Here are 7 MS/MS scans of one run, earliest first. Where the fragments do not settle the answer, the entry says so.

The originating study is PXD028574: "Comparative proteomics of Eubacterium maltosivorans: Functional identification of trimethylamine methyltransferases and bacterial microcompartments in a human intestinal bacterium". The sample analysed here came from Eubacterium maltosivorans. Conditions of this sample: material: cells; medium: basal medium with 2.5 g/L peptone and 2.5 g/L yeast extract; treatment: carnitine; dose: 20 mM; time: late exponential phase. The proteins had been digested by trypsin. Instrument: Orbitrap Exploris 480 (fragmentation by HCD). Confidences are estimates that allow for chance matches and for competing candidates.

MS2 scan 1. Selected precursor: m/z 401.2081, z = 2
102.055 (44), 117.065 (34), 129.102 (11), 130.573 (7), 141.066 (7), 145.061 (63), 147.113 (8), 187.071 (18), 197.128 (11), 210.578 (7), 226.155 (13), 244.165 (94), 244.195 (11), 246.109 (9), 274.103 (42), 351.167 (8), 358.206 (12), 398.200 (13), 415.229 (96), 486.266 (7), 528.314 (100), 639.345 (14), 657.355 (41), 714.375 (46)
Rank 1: SGELGNPK
Probability correct: 0.99
Modified residues: none; Monoisotopic mass: 800.4028 Da; Matched intensity: 92%; Source protein: 2-oxoacid:acceptor oxidoreductase subunit alpha (CPZ25_016880, A0A4P9CBB2); Residues: 111-118
Fragment ions:
  147.113 y1
  244.165 y2
  358.206 y3
  415.229 y4
  528.314 y5
  657.355 y6
  714.375 y7
  145.061 b2
  274.103 b3
  129.102 y1-H2O
  226.155 y2-H2O
  398.200 y4-NH3
  639.345 y6-H2O
  117.065 a2
  246.109 a3
  187.071 internal GE
  102.055 immonium E

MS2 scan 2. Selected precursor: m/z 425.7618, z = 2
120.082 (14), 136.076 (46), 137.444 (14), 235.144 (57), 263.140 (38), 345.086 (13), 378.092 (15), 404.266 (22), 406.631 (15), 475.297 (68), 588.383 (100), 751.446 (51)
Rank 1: VYIATKR
Probability correct: 0.99
Modified residues: none; Monoisotopic mass: 849.5072 Da; Matched intensity: 84%; Source protein: DNA-directed RNA polymerase subunit beta (rpoB, A0A4P9C8F8); Residues: 935-941
Fragment ions:
  404.266 y3
  475.297 y4
  588.383 y5
  751.446 y6
  263.140 b2
  235.144 a2
  136.076 immonium Y

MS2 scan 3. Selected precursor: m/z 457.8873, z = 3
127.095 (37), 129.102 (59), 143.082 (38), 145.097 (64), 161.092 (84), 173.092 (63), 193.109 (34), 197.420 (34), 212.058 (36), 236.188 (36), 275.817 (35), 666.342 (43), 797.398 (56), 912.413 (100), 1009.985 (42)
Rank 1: TSTAVDMDEFKK
Probability correct: 0.90
Modified residues: none; Monoisotopic mass: 1370.6388 Da; Matched intensity: 45%; Source protein: Proline--tRNA ligase (proS, A0A4P9CCC4); Residues: 407-418
Fragment ions:
  666.342 y5
  797.398 y6
  912.413 y7
  129.102 y1-H2O
  161.092 a2

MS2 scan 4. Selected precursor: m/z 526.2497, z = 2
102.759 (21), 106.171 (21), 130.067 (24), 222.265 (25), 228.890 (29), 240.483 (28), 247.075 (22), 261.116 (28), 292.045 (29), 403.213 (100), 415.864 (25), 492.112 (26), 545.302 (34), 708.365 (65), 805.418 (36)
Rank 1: MDPYEQIR
Probability correct: 0.90
Modified residues: none; Monoisotopic mass: 1050.4804 Da; Matched intensity: 50%; Source protein: Resolvase HTH domain-containing protein (CPZ25_005290, A0A4V1GLS1); Residues: 1-8
Fragment ions:
  545.302 y4
  708.365 y5
  805.418 y6
  403.213 y6^2
  247.075 b2

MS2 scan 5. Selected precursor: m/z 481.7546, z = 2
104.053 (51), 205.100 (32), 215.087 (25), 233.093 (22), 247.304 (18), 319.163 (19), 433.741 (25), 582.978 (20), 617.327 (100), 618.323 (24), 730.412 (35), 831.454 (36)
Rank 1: MTIPEIMK
Probability correct: 0.90
Modified residues: none; Monoisotopic mass: 961.4977 Da; Matched intensity: 74%; Source protein: Methylenetetrahydrofolate reductase (CPZ25_004245, A0A4P9C5J5); Residues: 1-8
Fragment ions:
  617.327 y5
  730.412 y6
  831.454 y7
  233.093 b2
  215.087 b2-H2O
  205.100 a2
  104.053 immonium M

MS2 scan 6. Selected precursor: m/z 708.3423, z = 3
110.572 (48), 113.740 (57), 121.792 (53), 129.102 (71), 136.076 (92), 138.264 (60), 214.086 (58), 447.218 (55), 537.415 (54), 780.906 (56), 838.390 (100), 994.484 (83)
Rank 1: SVEETQAVVDAGVYDLGENK
Probability correct: 0.60
Fragment ions:
  447.218 y4
  838.390 y7
  994.484 y9
  129.102 y1-H2O
  136.076 immonium Y

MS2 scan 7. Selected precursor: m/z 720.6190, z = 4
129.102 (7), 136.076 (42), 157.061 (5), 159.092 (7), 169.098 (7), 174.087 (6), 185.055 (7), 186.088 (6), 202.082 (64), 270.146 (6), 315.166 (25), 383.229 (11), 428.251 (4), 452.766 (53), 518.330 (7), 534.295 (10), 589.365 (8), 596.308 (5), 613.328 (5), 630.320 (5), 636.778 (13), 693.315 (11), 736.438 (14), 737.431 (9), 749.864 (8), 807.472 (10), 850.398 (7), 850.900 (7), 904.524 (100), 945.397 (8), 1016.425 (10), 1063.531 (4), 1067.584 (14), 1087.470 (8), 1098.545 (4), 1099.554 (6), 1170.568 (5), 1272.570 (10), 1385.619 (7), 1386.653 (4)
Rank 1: SNLLNAAAGEKEEWADLYPAFAATAKK
Probability correct: 0.90
Modified residues: none; Monoisotopic mass: 2878.4501 Da; Matched intensity: 76%; Source protein: Rubrerythrin family protein (CPZ25_016520, A0A4P9CB56); Residues: 91-117
Fragment ions:
  518.330 y5
  589.365 y6
  736.438 y7
  807.472 y8
  904.524 y9
  452.766 y9^2
  1067.584 y10
  534.295 y10^2
  1098.545 y20^2
  202.082 b2
  315.166 b3
  428.251 b4
  613.328 b6
  850.398 b16^2
  129.102 y1-H2O
  185.055 b2-NH3
  596.308 b6-NH3
  174.087 a2
  169.098 internal PA
  186.088 internal NA
  136.076 immonium Y
  159.092 immonium W
  850.900 b16^2 iso1